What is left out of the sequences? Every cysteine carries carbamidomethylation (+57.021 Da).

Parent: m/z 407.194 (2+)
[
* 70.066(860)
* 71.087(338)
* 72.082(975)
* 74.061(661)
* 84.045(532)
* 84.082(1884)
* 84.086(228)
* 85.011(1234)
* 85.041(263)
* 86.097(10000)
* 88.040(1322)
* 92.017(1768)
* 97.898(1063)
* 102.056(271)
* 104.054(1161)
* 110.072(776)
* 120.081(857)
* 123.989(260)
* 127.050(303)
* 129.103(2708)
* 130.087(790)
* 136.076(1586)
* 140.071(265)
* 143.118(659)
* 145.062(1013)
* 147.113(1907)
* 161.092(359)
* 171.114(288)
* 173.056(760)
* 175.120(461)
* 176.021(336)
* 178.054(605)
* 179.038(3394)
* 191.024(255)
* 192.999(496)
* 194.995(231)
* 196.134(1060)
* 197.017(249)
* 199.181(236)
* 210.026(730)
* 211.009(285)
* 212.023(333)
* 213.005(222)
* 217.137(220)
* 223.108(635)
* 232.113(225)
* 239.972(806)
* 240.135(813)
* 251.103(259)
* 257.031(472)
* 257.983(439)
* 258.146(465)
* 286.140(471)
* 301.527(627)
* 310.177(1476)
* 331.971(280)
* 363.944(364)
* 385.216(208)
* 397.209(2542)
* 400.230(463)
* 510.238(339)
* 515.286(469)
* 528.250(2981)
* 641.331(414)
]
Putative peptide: DGLMSYK, probability 95%
Molecular formula: C35H56N8O12S
Calculated mass: 812.3738 Da
Share of listed intensity explained: 57%
Bonds covered: 5 of 6
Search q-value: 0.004
Observed mass: 812.373 Da
Stretches of unproven order: D1-G2
Ions assigned: 147.113 (y1), 310.177 (y2), 397.209 (y3), 528.250 (y4), 641.331 (y5), 173.056 (b2), 286.140 (b3), 129.103 (y1-H2O), 130.087 (y1-NH3), 510.238 (y4-H2O), 88.040 (a1), 145.062 (a2), 258.146 (a3), 143.118 (int GL-CO), 171.114 (int GL), 223.108 (int SY-CO), 251.103 (int SY), 84.082 (immonium K-NH3), 86.097 (immonium L/I), 104.054 (immonium M), 136.076 (immonium Y)

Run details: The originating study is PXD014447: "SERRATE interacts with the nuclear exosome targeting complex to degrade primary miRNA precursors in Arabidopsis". The sample was sourced from Arabidopsis thaliana. The enzyme used for digestion was trypsin. Data acquired on Q Exactive.